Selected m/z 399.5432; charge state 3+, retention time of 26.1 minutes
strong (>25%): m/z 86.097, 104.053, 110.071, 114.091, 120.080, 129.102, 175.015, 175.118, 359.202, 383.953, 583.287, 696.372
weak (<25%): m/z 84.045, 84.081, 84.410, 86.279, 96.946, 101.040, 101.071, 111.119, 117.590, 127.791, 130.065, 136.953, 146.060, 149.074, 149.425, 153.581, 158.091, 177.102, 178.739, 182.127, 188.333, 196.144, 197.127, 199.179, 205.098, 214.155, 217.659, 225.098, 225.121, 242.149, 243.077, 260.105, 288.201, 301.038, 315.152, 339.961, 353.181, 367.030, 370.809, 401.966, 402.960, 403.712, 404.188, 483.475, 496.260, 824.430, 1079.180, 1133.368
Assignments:
175.118 y1
359.202 y3
496.260 y4
583.287 y5
696.372 y6
824.430 y7
260.105 b2
158.091 y1-17
403.712 y7-18^2+
243.077 b2-17
214.155 internal QI-28
225.098 internal SH
242.149 internal QI
84.045 Q-17 immonium
86.097 L/I immonium
101.071 Q immonium
104.053 M immonium
110.071 H immonium
Best hit: MQIQLSHPSR
Reliability: high
Could also be: n/a
Modified residues: none; Molecular formula: C50H85N17O15S; Share of listed intensity explained: 48%; Bonds covered: 7 of 9; Protein's organism: Nitrospira moscoviensis; Order not shown by the fragments: M1-Q2, P8-S9

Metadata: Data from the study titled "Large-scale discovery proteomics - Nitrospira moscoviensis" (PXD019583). Taxonomy: Nitrospira moscoviensis. Sample conditions: run type: fraction series; strain: M-1; genome: NZ_CP011801.1; material: cells; medium: NOB mineral salts medium with nitrite; setting: membrane bioreactor, steady state; extract: soluble protein fraction, high pH reversed-phase fractionated; fraction: high pH fraction 5. Digestion enzyme: trypsin. Mass spectrometer used: Q Exactive.